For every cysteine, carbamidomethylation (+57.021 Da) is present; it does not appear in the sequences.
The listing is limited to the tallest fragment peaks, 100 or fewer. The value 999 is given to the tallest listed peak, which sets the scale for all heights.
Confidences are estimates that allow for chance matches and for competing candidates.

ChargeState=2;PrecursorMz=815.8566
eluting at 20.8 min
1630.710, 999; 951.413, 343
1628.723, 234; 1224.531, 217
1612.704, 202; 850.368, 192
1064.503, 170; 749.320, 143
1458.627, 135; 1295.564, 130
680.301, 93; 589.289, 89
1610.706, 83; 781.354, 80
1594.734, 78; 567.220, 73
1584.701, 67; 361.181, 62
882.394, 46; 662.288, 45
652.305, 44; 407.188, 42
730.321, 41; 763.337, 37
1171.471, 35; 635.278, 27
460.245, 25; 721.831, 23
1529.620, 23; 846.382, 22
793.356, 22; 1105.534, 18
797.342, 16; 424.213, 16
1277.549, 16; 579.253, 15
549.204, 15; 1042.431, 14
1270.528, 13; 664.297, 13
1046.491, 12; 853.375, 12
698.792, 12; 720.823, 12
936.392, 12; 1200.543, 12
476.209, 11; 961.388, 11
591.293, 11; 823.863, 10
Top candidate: ATYACLTTCEVGER (confidence 99%)
Modifications: only the fixed ones | Share of listed intensity explained: 76% | Backbone bonds with an ion: 10 of 13 | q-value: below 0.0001 | Protein match: Tail specific protease domain-containing protein (PDIGIT_LOCUS6652, A0A9W4XIW2) | Location: 810-823
Explained peaks: 361.181 = y3, 407.188 = b4, 460.245 = y4, 476.209 = y8++, 549.204 = b5-H2O, 567.220 = b5, 589.289 = y5, 652.305 = a6, 662.288 = b6-H2O, 680.301 = b6, 720.823 = y12-H2O++, 749.320 = y6, 763.337 = b7-H2O, 781.354 = b7, 850.368 = y7, 882.394 = b8, 951.413 = y8, 1042.431 = b9, 1046.491 = y9-H2O, 1064.503 = y9, 1171.471 = b10, 1224.531 = y10, 1270.528 = b11, 1277.549 = y11-H2O, 1295.564 = y11, 1458.627 = y12, 1630.710 = precursor

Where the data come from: The material is from Periconia digitata. Proteolysis: trypsin. Acquired on timsTOF Pro.